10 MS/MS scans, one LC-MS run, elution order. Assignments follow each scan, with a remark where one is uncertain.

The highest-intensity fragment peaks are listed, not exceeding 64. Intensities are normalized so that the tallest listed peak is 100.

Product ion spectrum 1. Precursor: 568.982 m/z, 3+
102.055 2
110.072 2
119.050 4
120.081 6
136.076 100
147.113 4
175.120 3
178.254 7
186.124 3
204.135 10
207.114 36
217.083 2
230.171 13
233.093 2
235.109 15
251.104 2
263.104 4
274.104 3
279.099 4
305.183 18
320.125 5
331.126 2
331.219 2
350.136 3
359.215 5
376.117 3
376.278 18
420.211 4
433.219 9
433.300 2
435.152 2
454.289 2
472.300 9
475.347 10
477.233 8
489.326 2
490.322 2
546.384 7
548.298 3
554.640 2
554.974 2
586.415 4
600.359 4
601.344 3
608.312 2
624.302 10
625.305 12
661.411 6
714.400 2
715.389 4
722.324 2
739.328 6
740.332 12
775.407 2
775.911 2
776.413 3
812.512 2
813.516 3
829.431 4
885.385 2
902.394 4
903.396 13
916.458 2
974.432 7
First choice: (tmt)-ELQN(deam)NSQDAVK(tmt)
Est. probability: 0.50
Other contenders: (tmt)-ELQNN(deam)SQDAVK(tmt) (confidence 0.30); (tmt)-ELQ(deam)NNSQDAVK(tmt) (confidence 0.15)
Ions assigned, taking the likeliest candidate:
376.278  y1
230.171  intact tag
475.347  y2
472.300  b2
546.384  y3
661.411  y4
359.215  b1
715.389  b4
600.359  b3
829.431  b5
608.312  y9-H2O^2
331.219  a1
454.289  b2-H2O
916.458  b6
102.055  Imm-E

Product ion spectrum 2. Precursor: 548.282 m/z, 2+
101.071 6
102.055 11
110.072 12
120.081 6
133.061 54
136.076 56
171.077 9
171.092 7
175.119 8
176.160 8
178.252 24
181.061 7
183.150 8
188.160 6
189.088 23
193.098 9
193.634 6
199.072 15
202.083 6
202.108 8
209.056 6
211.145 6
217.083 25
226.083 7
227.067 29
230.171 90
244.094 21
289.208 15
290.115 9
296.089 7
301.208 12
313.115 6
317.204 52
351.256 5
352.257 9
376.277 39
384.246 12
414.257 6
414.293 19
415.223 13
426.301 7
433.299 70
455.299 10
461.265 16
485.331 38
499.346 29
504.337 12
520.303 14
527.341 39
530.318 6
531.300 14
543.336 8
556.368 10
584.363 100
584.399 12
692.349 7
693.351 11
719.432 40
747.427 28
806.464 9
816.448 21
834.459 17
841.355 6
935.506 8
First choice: (tmt)-SPIGYSEN
Est. probability: 0.99
Calculated monoisotopic mass: 1094.5447 Da | Termini: one end was not made by the enzyme
Ions assigned:
584.363  b4
230.171  intact tag
136.076  Imm-Y
133.061  y1
317.204  b1
719.432  a5
527.341  b3
499.346  a3
747.427  b5
816.448  b6-H2O
244.094  y2-H2O
834.459  b6
289.208  a1
102.055  Imm-E
556.368  a4
806.464  a6
414.257  b2

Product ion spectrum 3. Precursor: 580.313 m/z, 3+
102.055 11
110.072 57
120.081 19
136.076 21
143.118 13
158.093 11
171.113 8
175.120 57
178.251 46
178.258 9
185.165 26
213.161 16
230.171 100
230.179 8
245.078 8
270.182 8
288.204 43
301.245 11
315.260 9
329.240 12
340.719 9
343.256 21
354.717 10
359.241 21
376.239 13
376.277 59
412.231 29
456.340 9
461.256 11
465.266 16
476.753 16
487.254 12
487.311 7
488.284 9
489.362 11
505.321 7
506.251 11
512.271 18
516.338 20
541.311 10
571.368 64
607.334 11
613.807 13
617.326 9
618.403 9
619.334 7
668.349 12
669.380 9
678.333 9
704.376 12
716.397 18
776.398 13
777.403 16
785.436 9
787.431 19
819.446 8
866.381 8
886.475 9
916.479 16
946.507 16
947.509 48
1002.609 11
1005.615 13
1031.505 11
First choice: (tmt)-LIDHDEAVQ(deam)EAIR
Est. probability: 0.99
Calculated monoisotopic mass: 1737.9100 Da
Ions assigned:
230.171  intact tag
571.368  b3
175.120  y1
110.072  Imm-H
288.204  y2
412.231  b5^2
359.241  y3
343.256  b1
787.431  y7
512.271  b7^2
716.397  y6
916.479  y8
476.753  b6^2
102.055  Imm-E
1031.505  y9
158.093  y1-NH3
354.717  b4^2
456.340  b2
617.326  y5
488.284  y4
315.260  a1

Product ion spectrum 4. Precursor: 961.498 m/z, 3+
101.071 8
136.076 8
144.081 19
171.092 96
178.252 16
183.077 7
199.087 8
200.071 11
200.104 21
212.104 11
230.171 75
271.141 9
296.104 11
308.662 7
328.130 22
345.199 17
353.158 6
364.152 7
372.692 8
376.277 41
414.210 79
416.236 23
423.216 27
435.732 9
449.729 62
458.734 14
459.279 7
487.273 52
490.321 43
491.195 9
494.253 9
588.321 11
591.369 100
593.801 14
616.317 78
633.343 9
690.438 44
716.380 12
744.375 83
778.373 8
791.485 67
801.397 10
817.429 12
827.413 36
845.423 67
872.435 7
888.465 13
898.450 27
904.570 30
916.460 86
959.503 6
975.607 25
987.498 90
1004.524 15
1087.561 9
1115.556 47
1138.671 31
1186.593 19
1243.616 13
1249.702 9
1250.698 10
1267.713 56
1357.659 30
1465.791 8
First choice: (tmt)-MNLEQAFHESSAGLLVTDADFK(tmt) via the M+1 peak
Est. probability: 0.60
Other contenders: something unlisted (confidence 0.40)
Ions assigned:
916.460  b6
845.423  b5
827.413  b5-H2O
898.450  b6-H2O
888.465  a6
817.429  a5
1250.698  y9
1465.791  y12

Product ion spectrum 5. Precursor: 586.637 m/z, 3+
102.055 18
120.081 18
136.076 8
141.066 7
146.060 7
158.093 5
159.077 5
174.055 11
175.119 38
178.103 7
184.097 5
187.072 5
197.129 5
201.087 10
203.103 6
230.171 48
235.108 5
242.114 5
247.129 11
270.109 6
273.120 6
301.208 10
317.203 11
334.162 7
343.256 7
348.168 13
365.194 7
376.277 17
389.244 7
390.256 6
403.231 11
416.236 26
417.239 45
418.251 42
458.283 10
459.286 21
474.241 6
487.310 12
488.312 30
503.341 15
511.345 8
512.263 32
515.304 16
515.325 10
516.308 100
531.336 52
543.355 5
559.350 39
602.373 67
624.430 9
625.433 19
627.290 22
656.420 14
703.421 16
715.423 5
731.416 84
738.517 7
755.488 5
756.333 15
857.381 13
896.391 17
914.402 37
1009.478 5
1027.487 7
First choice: (tmt)-STIAELGTEDFW(kyn)R
Est. probability: 0.90
Calculated monoisotopic mass: 1756.8835 Da
Ions assigned:
731.416  b5
602.373  b4
531.336  b3
230.171  intact tag
418.251  b2
175.119  y1
914.402  y7
512.263  y3
627.290  y4
120.081  Imm-F
102.055  Imm-E
896.391  y7-H2O
703.421  a5
756.333  y5
503.341  a3
348.168  y2-NH3
857.381  y6
317.203  b1
201.087  int(AE)
365.194  y2
141.066  int(GT-H2O)
1027.487  y8
390.256  a2
158.093  y1-NH3
159.077  int(GT)
1009.478  y8-H2O

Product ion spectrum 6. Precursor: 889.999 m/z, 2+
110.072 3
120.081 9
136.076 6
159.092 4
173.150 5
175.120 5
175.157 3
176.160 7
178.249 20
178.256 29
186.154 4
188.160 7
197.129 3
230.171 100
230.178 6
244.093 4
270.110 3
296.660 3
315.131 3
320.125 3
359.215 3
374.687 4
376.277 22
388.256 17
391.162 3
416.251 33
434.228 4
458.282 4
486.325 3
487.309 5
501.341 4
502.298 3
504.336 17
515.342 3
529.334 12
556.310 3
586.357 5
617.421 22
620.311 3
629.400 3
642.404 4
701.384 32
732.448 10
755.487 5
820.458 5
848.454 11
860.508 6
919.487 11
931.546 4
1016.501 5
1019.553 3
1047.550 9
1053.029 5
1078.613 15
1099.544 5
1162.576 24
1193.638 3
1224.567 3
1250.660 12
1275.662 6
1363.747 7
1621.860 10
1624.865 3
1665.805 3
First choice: (tmt)-WIGDFAQDIQK(tmt)
Est. probability: 0.99
Calculated monoisotopic mass: 1777.9769 Da | Termini: one end was not made by the enzyme
Ions assigned:
230.171  intact tag
416.251  b1
701.384  b4
1162.576  b8
617.421  y3
376.277  y1
388.256  a1
504.336  y2
1078.613  y7
529.334  b2
1250.660  y9
848.454  b5
919.487  b6
732.448  y4
120.081  Imm-F
1047.550  b7
1363.747  y10
860.508  y5
1275.662  b9
586.357  b3
487.309  y2-NH3
820.458  a5
244.093  int(QD)
931.546  y6
501.341  a2
159.092  Imm-W
315.131  int(AQD)
391.162  int(GDFA)
1193.638  y8
486.325  y2-H2O
1019.553  a7
320.125  int(GDF)

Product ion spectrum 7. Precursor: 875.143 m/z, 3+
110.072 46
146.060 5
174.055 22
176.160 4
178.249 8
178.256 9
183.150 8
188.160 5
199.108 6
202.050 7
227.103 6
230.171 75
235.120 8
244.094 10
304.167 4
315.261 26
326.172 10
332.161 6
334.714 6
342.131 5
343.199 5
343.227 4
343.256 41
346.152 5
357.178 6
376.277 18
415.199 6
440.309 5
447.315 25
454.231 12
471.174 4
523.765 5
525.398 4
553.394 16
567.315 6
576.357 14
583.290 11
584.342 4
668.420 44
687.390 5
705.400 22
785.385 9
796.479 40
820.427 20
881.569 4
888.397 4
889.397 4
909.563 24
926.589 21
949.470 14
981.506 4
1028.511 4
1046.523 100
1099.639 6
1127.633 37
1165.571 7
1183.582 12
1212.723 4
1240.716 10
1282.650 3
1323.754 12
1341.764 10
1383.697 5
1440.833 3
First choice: (tmt)-LPIDQLW(diox)ITVHPEDEEAK(tmt)
Est. probability: 0.90
Calculated monoisotopic mass: 2622.3947 Da
Ions assigned:
1046.523  y7
230.171  intact tag
110.072  Imm-H
668.420  b4
343.256  b1
796.479  b5
1127.633  b7
315.261  a1
447.315  y2
909.563  b6
705.400  y4
820.427  y5
376.277  y1
553.394  b3
949.470  y6
576.357  y3
1323.754  b9-H2O
1183.582  y8
454.231  int(PIDQ)
583.290  y8-H2O^2
326.172  int(PID)
244.094  int(DQ)
1341.764  b9
1240.716  b8
785.385  int(PIDQLW(diox))
235.120  int(HP)
1165.571  y8-H2O
1099.639  a7
332.161  int(LW(diox))
199.108  int(PE-CO)
567.315  int(PIDQL)
357.178  int(IDQ)
227.103  int(PE)
342.131  int(PED)
1383.697  y10
687.390  y4-H2O
523.765  y7^2
440.309  b2
525.398  a3
304.167  int(LW(diox)-CO)
881.569  a6
471.174  int(PEDE)
1028.511  y7-H2O
1212.723  a8
1282.650  y9
1440.833  b10

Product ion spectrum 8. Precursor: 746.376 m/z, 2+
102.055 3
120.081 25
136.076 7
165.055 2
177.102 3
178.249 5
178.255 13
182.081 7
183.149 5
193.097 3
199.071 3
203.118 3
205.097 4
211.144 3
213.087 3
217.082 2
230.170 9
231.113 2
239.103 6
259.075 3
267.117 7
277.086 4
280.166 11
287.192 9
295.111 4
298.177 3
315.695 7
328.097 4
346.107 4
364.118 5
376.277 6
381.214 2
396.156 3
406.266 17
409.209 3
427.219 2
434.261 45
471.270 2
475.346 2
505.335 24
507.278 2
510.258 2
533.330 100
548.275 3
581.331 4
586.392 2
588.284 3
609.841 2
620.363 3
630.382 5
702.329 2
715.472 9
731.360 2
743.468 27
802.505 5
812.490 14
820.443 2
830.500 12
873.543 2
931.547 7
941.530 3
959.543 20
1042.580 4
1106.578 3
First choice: (tmt)-GFVPLSEM(ox)FGY
Est. probability: 0.99
Calculated monoisotopic mass: 1490.7318 Da | Termini: one end was not made by the enzyme
Ions assigned:
533.330  b3
434.261  b2
743.468  b5
120.081  Imm-F
505.335  a3
959.543  b7
406.266  a2
812.490  b6-H2O
830.500  b6
280.166  int(PLS-H2O)
715.472  a5
287.192  b1
230.170  intact tag
136.076  Imm-Y
267.117  int(M(ox)F-CO)
931.547  a7
182.081  y1
239.103  y2
183.149  int(PL-CO)
364.118  int(SEM(ox))
630.382  b4
802.505  a6
1042.580  b8-CH4SO
295.111  int(M(ox)F)
277.086  int(EM(ox))
205.097  int(FG)
346.107  int(SEM(ox)-H2O)
259.075  int(EM(ox)-H2O)
298.177  int(PLS)
199.071  int(SE-H2O)
211.144  int(PL)
102.055  Imm-E
941.530  b7-H2O
1106.578  b8
177.102  int(FG-CO)
217.082  int(SE)
427.219  int(PLSE)

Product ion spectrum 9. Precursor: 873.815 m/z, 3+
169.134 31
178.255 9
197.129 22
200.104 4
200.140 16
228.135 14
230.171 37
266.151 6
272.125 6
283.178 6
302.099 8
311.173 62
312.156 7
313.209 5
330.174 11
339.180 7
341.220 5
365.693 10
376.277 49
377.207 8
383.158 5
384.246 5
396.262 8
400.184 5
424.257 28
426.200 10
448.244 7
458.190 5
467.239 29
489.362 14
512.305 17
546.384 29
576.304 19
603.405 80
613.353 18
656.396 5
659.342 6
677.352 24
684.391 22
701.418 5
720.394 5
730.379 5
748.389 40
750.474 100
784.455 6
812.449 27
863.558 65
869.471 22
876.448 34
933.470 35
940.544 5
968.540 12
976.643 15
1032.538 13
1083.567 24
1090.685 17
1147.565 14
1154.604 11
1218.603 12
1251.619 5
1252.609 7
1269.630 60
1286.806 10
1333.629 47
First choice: (tmt)-M(ox)AQTAQGVDADPVNIIFGGLK(tmt)
Est. probability: 0.99
Calculated monoisotopic mass: 2618.4144 Da | Termini: one end was not made by the enzyme
Ions assigned:
750.474  y5
603.405  y4
863.558  y6
311.173  int(PVN)
1269.630  b11-CH4SO
376.277  y1
1333.629  b11
748.389  b5
230.171  intact tag
933.470  b7
876.448  b6
169.134  int(PV-CO)
546.384  y3
424.257  int(PVNI)
812.449  b6-CH4SO
1083.567  b9-CH4SO
677.352  b4
197.129  int(PV)
869.471  b7-CH4SO
684.391  b5-CH4SO
576.304  b3
613.353  b4-CH4SO
1090.685  y8
512.305  b3-CH4SO
200.140  int(NI-CO)
976.643  y7
1147.565  b9
228.135  int(NI)
489.362  y2
1032.538  b8
968.540  b8-CH4SO
1218.603  b10
1154.604  b10-CH4SO
1286.806  y10
426.200  int(DPVN)
302.099  int(DAD)
377.207  b1
312.156  int(DPV)
448.244  b2
659.342  b4-H2O
272.125  int(GVD)
384.246  b2-CH4SO
400.184  int(QGVD)
720.394  a5
341.220  int(NII)
730.379  b5-H2O
701.418  y11^2
200.104  int(AQ)

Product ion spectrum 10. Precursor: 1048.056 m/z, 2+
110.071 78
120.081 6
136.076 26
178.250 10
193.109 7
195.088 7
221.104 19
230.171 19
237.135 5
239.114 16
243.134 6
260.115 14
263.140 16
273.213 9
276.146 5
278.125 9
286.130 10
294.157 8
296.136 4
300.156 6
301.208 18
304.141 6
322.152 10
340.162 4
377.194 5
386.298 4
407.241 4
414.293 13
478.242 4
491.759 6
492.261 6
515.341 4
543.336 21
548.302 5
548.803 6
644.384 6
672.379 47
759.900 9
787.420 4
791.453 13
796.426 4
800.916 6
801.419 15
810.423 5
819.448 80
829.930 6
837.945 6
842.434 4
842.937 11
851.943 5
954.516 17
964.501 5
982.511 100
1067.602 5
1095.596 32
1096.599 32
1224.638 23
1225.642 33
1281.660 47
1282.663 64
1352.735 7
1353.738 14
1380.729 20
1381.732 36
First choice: (tmt)-ALEEFYIEGVHTTIPF
Est. probability: 0.99
Calculated monoisotopic mass: 2094.0876 Da | Termini: one end was not made by the enzyme
Ions assigned:
982.511  b6
819.448  b5
110.071  Imm-H
1282.663  b9 13C
1281.660  b9
672.379  b4
1225.642  b8 13C
1096.599  b7 13C
1095.596  b7
136.076  Imm-Y
1224.638  b8
543.336  b3
1380.729  b10
221.104  int(HT-H2O)
230.171  intact tag
301.208  b1
954.516  a6
263.140  y2
239.114  int(HT)
414.293  b2
791.453  a5
322.152  int(HTT-H2O)
273.213  a1
294.157  int(GVH)
1352.735  a10
120.081  Imm-F
243.134  int(LE)
800.916  b12-H2O^2
644.384  a4
492.261  y9-H2O^2 13C
491.759  y9-H2O^2
548.803  y10-H2O^2 13C
300.156  int(IEG)
1067.602  a7
237.135  int(VH)
548.302  y10-H2O^2
964.501  b6-H2O
386.298  a2
515.341  a3
340.162  int(HTT)

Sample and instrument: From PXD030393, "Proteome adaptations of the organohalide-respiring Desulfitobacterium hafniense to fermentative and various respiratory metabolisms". This sample is of Desulfitobacterium hafniense DCB-2 origin. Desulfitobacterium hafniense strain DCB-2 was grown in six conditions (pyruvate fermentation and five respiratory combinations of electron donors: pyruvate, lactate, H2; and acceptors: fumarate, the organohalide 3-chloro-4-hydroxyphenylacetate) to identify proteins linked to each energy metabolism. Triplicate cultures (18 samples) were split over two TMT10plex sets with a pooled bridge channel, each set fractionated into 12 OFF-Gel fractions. Experimental condition: strain: DCB-2; material: cells; extract: OFF-Gel peptide fraction; fraction: 01. The proteins were cleaved with trypsin. Instrument and fragmentation method: Orbitrap Fusion Lumos, HCD.